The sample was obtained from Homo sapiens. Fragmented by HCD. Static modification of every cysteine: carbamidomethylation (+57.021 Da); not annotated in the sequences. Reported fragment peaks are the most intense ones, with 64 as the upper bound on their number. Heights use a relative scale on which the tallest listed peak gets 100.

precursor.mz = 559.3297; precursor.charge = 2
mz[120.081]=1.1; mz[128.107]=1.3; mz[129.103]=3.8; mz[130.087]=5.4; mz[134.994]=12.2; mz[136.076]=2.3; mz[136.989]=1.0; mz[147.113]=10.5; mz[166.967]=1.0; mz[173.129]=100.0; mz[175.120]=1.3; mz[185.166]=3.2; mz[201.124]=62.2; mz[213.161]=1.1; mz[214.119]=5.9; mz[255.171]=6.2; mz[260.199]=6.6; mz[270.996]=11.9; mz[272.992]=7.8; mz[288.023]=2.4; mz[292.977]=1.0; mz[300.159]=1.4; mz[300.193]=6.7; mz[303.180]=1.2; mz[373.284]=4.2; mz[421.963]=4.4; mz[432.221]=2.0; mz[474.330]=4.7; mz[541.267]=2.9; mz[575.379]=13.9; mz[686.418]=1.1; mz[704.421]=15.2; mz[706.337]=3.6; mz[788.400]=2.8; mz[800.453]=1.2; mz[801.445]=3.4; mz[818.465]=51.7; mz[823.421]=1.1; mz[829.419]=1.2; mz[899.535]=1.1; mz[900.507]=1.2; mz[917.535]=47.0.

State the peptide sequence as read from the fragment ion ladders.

A neutral mass of 1116.645 Da follows from the precursor at m/z 559.3297 with charge 2+.

y series, read from the C-terminus, starting from water plus a proton (19.018):
y1 147.113: +128.095 = K
y2 260.199: +113.086 = L/I
y3 373.284: +113.085 = L/I
y4 474.330: +101.046 = T
y5 575.379: +101.049 = T
y6 704.421: +129.042 = E
y7 818.465: +114.044 = N
y8 917.535: +99.070 = V
From the last y ion to the whole peptide (MH+): 200.12 = maybe L/I + S, or T + V; order not shown

Starting from a proton (1.007), the b series reads from the N-terminus:
b2 201.124: +200.117 = maybe L/I + S, or T + V; order not shown
b3 300.193: +99.069 = V

Sequence with mass gaps: <200.117>VNETTLLK. Leu and Ile weigh the same, so both are written L.

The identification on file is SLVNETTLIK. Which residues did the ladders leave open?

Gap 200.117 -> SL (200.116)
Peptide mass: 1116.639 Da (calculated).

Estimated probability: 99%
Peak annotations: 147.113: y1+; 260.199: y2+; 373.284: y3+; 474.330: y4+; 575.379: y5+; 704.421: y6+; 818.465: y7+; 917.535: y8+; 201.124: b2+; 300.193: b3+; 129.103: y1-H2O+; 130.087: y1-NH3+; 686.418: y6-H2O+; 800.453: y7-H2O+; 801.445: y7-NH3+; 900.507: y8-NH3+; 173.129: a2+; 185.166: int. LV-CO; 213.161: int. LV; 214.119: int. VN